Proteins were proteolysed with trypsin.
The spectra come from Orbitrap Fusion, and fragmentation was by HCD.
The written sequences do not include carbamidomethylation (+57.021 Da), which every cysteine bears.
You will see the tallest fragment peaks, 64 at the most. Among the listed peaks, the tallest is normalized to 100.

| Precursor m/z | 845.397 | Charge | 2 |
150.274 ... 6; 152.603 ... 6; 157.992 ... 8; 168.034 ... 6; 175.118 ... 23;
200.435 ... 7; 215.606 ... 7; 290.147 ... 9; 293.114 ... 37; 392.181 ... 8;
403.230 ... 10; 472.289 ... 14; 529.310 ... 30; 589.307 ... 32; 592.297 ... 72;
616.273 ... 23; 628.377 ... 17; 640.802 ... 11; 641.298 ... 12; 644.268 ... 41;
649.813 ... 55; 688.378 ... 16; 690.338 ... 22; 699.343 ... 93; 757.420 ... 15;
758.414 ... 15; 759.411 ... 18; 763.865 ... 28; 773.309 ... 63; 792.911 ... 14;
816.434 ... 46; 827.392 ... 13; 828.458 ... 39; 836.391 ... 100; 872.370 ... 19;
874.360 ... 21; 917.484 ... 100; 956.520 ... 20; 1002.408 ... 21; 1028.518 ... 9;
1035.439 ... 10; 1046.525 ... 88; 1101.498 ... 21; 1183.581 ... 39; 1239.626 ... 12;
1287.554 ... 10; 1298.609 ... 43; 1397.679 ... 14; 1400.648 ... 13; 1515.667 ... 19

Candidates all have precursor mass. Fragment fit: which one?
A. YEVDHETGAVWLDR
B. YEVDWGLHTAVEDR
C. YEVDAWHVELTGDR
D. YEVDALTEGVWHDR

Selected: A, YEVDHETGAVWLDR. How many b and y ions match? 26 for A, 16 for B, 14 for C and 13 for D.

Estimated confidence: 99%
Peaks accounted for:
y(1) 175.118
y(2) 290.147
b(2) 293.114
b(3) 392.181
y(3) 403.230
y(4) 589.307
y(10)^2+ 592.297
a(5) 616.273
y(11)-H2O^2+ 640.802
y(11)-NH3^2+ 641.298
b(5) 644.268
y(11)^2+ 649.813
y(5) 688.378
y(12)-H2O^2+ 690.338
y(12)^2+ 699.343
y(6) 759.411
y(13)^2+ 763.865
b(6) 773.309
y(7) 816.434
p-H2O^2+ 836.391
b(7) 874.360
y(8) 917.484
b(9) 1002.408
y(9)-H2O 1028.518
y(9) 1046.525
b(10) 1101.498
y(10) 1183.581
b(11) 1287.554
y(11) 1298.609
y(12) 1397.679
b(12) 1400.648
b(13) 1515.667